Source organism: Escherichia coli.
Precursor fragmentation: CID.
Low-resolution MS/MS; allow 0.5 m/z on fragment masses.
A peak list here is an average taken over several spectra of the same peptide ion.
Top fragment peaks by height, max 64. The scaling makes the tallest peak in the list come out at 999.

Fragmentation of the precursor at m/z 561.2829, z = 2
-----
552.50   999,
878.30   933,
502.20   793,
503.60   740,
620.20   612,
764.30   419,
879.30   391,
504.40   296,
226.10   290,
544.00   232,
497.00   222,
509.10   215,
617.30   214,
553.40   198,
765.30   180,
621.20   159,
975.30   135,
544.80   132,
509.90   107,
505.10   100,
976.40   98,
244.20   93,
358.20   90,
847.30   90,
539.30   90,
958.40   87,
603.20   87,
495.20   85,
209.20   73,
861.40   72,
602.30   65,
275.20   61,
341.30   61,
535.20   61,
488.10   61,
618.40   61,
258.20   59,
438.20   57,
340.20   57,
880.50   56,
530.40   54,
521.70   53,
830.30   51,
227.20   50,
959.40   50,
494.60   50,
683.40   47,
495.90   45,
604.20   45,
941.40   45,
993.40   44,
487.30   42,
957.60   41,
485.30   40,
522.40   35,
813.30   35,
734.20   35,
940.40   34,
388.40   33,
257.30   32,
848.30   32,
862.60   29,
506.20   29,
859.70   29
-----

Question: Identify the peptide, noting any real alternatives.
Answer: DKNFDNIQK
Match probability: 99%

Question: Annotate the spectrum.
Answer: b(2)-H2O+ at 226.10, b(2)+ at 244.20, y(2)+ at 275.20, b(3)-H2O+ at 340.20, b(3)+ at 358.20, y(4)+ at 502.20, y(8)++ at 503.60, b(4)+ at 505.10, b(4)+ 13C at 506.20, precursor-H2O++ at 552.50, b(5)-H2O+ at 602.30, b(5)-NH3+ at 603.20, b(5)-NH3+ 13C at 604.20, y(5)+ at 617.30, y(5)+ 13C at 618.40, b(5)+ at 620.20, b(5)+ 13C at 621.20, b(6)+ at 734.20, y(6)+ at 764.30, y(6)+ 13C at 765.30, b(7)-NH3+ at 830.30, b(7)+ at 847.30, b(7)+ 13C at 848.30, y(7)-NH3+ at 861.40, y(7)-NH3+ 13C at 862.60, y(7)+ at 878.30, y(7)+ 13C at 879.30, b(8)-NH3+ at 958.40, b(8)-NH3+ 13C at 959.40, b(8)+ at 975.30, b(8)+ 13C at 976.40

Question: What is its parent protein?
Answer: Respiratory nitrate reductase 1 beta chain (narH, P11349), residues 158 to 166.